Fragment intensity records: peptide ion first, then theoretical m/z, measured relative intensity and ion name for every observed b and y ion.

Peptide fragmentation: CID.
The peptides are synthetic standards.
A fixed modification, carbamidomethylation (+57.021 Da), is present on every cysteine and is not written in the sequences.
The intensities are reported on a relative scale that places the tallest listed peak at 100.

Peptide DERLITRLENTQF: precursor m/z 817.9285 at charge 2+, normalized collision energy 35
245.08[1] = b2+ | 294.14[1] = y2+ | 395.19[1] = y3+ | 401.18[1] = b3+ | 442.75[1] = b7++ | 454.24[1] = y7++ | 499.29[1] = b8++ | 509.24[1] = y4+ | 514.26[1] = b4+ | 563.81[3] = b9++ |
620.84[1] = b10++ | 627.35[1] = b5+ | 638.28[1] = y5+ | 671.36[1] = b11++ | 695.89[17] = y11++ | 728.39[1] = b6+ | 735.39[3] = b12++ | 751.36[14] = y6+ | 760.41[100] = y12++ | 884.49[1] = b7+ |
907.46[1] = y7+ | 997.58[1] = b8+ | 1008.51[2] = y8+ | 1121.59[2] = y9+ | 1126.62[1] = b9+ | 1234.68[3] = y10+ | 1240.66[1] = b10+ | 1341.71[1] = b11+ | 1469.77[1] = b12+

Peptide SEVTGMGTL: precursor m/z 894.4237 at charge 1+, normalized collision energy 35
290.17[2] = y3+ | 316.15[3] = b3+ | 417.20[1] = b4+ | 421.21[5] = y4+ | 474.22[6] = b5+ | 478.23[20] = y5+ | 579.28[44] = y6+ | 605.26[48] = b6+ | 662.28[31] = b7+ | 678.35[22] = y7+ |
763.33[100] = b8+ | 807.39[3] = y8+

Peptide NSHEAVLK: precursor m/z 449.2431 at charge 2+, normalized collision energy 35
147.11[5] = y1+ | 202.08[4] = b2+ | 260.20[6] = y2+ | 270.11[1] = b5++ | 280.18[1] = y5++ | 319.65[1] = b6++ | 339.14[3] = b3+ | 348.71[100] = y6++ | 359.27[2] = y3+ | 376.19[1] = b7++ |
392.22[21] = y7++ | 430.30[7] = y4+ | 468.18[4] = b4+ | 539.22[3] = b5+ | 559.34[13] = y5+ | 638.29[12] = b6+ | 696.40[21] = y6+ | 751.37[13] = b7+ | 783.44[2] = y7+

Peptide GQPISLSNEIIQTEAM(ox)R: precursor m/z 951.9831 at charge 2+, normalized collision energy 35
283.14[1] = b3+ | 322.15[1] = y2+ | 393.19[7] = y3+ | 396.22[3] = b4+ | 483.26[2] = b5+ | 489.26[1] = y8++ | 522.23[9] = y4+ | 553.78[1] = y9++ | 596.34[5] = b6+ | 623.28[16] = y5+ |
654.32[1] = y11++ | 683.37[3] = b7+ | 710.86[1] = y12++ | 751.34[30] = y6+ | 754.37[1] = y13++ | 797.42[1] = b8+ | 859.44[100] = y15++ | 864.42[24] = y7+ | 923.47[4] = y16++ | 926.46[6] = b9+ |
977.51[13] = y8+ | 1039.54[10] = b10+ | 1106.55[7] = y9+ | 1152.63[13] = b11+ | 1220.59[11] = y10+ | 1280.68[10] = b12+ | 1307.63[26] = y11+ | 1381.73[6] = b13+ | 1420.71[8] = y12+ | 1507.74[17] = y13+ |
1510.77[5] = b14+ | 1581.81[2] = b15+ | 1620.83[1] = y14+ | 1717.88[3] = y15+ | 1728.85[3] = b16+

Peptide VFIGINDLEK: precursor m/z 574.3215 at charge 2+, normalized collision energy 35
247.14[44] = b2+ | 276.16[1] = y2+ | 309.66[1] = y5++ | 360.23[13] = b3+ | 366.20[1] = y6++ | 389.24[4] = y3+ | 394.71[1] = y7++ | 417.25[8] = b4+ | 451.25[53] = y8++ | 504.27[5] = y4+ |
524.79[10] = y9++ | 530.33[12] = b5+ | 618.31[25] = y5+ | 644.38[2] = b6+ | 731.39[16] = y6+ | 759.40[1] = b7+ | 788.41[91] = y7+ | 872.49[2] = b8+ | 901.50[100] = y8+ | 1001.53[4] = b9+ |
1048.57[3] = y9+

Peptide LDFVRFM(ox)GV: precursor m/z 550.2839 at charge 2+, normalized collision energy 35
175.11[9] = y2+ | 229.12[36] = b2+ | 316.18[1] = b5++ | 322.14[9] = y3+ | 376.19[34] = b3+ | 389.72[2] = b6++ | 436.23[93] = y7++ | 463.23[45] = b7++ | 469.21[34] = y4+ | 475.26[17] = b4+ |
491.74[22] = b8++ | 493.74[6] = y8++ | 625.31[85] = y5+ | 631.36[36] = b5+ | 724.38[51] = y6+ | 778.42[16] = b6+ | 871.45[100] = y7+ | 925.46[40] = b7+ | 982.48[5] = b8+ | 986.48[15] = y8+

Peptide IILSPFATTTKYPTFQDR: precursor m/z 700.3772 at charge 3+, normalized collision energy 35
209.61[1] = y3++ | 227.18[23] = b2+ | 283.14[1] = y4++ | 290.15[1] = y2+ | 340.26[7] = b3+ | 382.19[5] = y6++ | 418.20[2] = y3+ | 427.29[7] = b4+ | 463.72[1] = y7++ | 524.34[1] = b5+ |
565.27[4] = y4+ | 578.29[3] = y9++ | 587.35[6] = b11++ | 628.82[4] = y10++ | 666.32[5] = y5+ | 668.88[12] = b12++ | 671.41[5] = b6+ | 679.34[9] = y11++ | 714.86[2] = y12++ | 717.41[2] = b13++ |
742.45[2] = b7+ | 763.37[13] = y6+ | 788.39[2] = y13++ | 836.92[78] = y14++ | 841.46[1] = b15++ | 843.50[5] = b8+ | 880.44[100] = y15++ | 905.49[4] = b16++ | 926.44[4] = y7+ | 944.55[2] = b9+ |
963.01[3] = b17++ | 993.52[14] = y17++ | 1045.59[1] = b10+ | 1054.53[1] = y8+ | 1155.58[1] = y9+ | 1173.69[1] = b11+ | 1256.63[1] = y10+ | 1336.75[2] = b12+

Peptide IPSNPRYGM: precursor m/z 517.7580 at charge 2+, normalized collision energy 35
150.06[1] = y1+ | 207.08[1] = y2+ | 211.14[3] = b2+ | 298.18[1] = b3+ | 312.15[1] = y5++ | 333.19[1] = b6++ | 369.17[1] = y6++ | 370.14[1] = y3+ | 412.22[4] = b4+ | 414.72[1] = b7++ |
443.23[3] = b8++ | 461.22[100] = y8++ | 509.27[11] = b5+ | 526.24[1] = y4+ | 623.30[15] = y5+ | 665.37[1] = b6+ | 737.34[6] = y6+ | 824.37[15] = y7+ | 828.44[1] = b7+ | 885.46[1] = b8+ |
921.42[7] = y8+